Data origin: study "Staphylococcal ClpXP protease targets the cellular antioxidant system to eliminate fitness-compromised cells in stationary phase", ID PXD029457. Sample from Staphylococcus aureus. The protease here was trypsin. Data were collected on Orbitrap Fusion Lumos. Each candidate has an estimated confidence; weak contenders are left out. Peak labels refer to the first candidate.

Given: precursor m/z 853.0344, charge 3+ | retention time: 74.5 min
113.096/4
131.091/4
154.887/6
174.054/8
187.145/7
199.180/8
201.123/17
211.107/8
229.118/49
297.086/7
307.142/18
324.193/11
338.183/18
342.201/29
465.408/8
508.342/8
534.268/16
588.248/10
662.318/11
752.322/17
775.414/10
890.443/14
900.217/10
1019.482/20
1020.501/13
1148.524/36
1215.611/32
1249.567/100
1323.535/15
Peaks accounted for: y2 at 338.18, y6 at 752.32, y12 at 1323.54
ID: DYGESELTEPLPDSASNPDSDYR (0.60)
Likely co-fragmented peptide: EVLLTEEDIQNIC(cam)K (2+, m/z 852.43): b2 at 229.12, y2 at 307.14, b3 at 342.20, y4 at 534.27, y6 at 775.41, y7 at 890.44, y8 at 1019.48, y9 at 1148.52, y10 at 1249.57